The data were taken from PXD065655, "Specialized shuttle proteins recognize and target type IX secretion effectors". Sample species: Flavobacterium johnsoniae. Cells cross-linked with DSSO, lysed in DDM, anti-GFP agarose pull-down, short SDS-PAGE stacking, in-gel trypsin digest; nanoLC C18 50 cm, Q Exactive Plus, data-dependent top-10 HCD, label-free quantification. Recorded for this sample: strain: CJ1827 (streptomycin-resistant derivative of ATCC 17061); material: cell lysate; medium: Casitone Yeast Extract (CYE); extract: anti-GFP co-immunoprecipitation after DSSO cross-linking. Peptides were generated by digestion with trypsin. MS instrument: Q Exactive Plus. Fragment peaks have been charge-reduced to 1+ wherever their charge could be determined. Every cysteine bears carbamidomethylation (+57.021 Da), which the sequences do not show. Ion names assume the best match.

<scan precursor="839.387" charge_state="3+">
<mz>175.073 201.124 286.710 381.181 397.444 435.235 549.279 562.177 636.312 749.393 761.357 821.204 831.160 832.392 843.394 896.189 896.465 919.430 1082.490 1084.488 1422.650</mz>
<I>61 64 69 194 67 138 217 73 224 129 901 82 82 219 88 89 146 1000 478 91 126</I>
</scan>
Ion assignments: {"y3 +PYR": 435.235, "y4 +N": 549.279, "y6 +PD": 761.357, "y6++": 381.181, "y7 +A": 832.392, "y8 +S": 919.430, "y9 +Y": 1082.490, "b6": 636.312, "b7 +L": 749.393, "b8 +F": 896.465, "int(SS)": 175.073}
Top candidate: AEHLNALFSSSNYYSAPDNPYR
Estimated probability: 0.90
Modifications: none | Theoretical neutral mass: 2515.1404 Da | Explained intensity: 82% | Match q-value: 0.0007 | Protein match: Putative porin (SAMN05444388_11364, A0A1M5UA42) | Residues: 622-643